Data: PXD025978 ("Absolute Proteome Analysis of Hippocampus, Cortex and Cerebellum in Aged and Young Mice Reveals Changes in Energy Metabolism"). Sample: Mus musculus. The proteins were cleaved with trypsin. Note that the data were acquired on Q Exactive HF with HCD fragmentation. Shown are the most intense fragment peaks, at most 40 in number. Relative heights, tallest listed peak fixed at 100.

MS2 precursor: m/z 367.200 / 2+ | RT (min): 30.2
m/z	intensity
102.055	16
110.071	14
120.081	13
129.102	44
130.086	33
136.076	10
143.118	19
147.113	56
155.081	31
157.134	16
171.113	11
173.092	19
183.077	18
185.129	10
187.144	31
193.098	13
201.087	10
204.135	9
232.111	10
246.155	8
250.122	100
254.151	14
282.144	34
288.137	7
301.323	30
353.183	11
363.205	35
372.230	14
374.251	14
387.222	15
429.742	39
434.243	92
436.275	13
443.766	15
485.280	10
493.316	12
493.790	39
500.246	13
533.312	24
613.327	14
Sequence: EAVAICK
ID confidence: very high
Modified residues: none | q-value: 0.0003 | Order taken from the database: E1-A2
Interpreted peaks: 147.113 [y1], 250.122 [y2], 363.205 [y3], 434.243 [y4], 533.312 [y5], 201.087 [b2], 129.102 [y1-H2O], 130.086 [y1-NH3], 232.111 [y2-H2O], 183.077 [b2-H2O], 282.144 [b3-H2O], 353.183 [b4-H2O], 102.055 [a1], 173.092 [a2], 143.118 [internal AV-CO], 157.134 [internal AI-CO], 171.113 [internal AV], 185.129 [internal AI], 288.137 [internal AIC]